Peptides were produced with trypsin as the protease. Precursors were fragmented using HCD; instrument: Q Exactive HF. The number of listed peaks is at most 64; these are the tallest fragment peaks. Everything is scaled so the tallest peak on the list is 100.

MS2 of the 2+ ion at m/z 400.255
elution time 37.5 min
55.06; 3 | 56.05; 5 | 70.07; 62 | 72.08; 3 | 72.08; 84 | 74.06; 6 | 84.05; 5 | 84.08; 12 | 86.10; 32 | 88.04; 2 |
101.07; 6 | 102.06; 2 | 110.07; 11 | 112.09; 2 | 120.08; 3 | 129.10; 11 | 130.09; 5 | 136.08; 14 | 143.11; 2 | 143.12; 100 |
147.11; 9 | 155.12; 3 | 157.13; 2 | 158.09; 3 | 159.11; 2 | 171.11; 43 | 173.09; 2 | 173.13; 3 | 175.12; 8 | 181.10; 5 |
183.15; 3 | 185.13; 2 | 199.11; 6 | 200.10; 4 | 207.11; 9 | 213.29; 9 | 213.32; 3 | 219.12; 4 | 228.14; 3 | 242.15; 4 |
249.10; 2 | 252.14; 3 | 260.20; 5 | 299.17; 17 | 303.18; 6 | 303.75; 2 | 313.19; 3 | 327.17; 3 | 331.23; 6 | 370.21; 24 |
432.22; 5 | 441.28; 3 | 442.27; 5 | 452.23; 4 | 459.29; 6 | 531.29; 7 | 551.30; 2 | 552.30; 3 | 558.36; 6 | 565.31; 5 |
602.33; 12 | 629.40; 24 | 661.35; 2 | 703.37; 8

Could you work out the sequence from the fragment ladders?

A neutral mass of 798.495 Da follows from the precursor at m/z 400.255 with charge 2+.

y series from the C-terminal end, starting value H2O + H+ (19.018):
y1 147.11: +128.09 = K
y2 260.20: +113.09 = L/I
y3 331.23: +71.03 = A
y4 459.29: +128.06 = Q
y5 558.36: +99.07 = V
y6 629.40: +71.04 = A
Last y -> MH+ (whole peptide): 170.10 = a gap (could be A + V, or G + L/I, in either order)

With a proton (1.007) as the starting point, the b ladder from the N-terminus reads:
b2 171.11: +170.10 = a gap (could be A + V, or G + L/I, in either order)
b3 242.15: +71.04 = A

From these steps alone: {170.10}AVQALK. Read L as L or I.

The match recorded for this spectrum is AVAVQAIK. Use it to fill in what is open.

- AV: calculated 170.106, observed 170.10
Total: 798.496 Da calculated, 798.495 Da from the precursor.

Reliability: 99%
Ions assigned: 72.08 [imm. V], 84.05 [imm. Q-NH3], 84.08 [imm. K-NH3], 86.10 [imm. L/I], 101.07 [imm. Q], 129.10 [y1-H2O], 130.09 [y1-NH3], 143.12 [a2], 147.11 [y1], 157.13 [AI-CO internal], 171.11 [b2], 185.13 [AI internal], 200.10 [QA internal], 228.14 [VQ internal], 242.15 [b3], 260.20 [y2], 299.17 [AVQ internal], 313.19 [QAI internal], 331.23 [y3], 370.21 [AVQA internal], 441.28 [y4-H2O], 442.27 [y4-NH3], 459.29 [y4], 558.36 [y5], 629.40 [y6]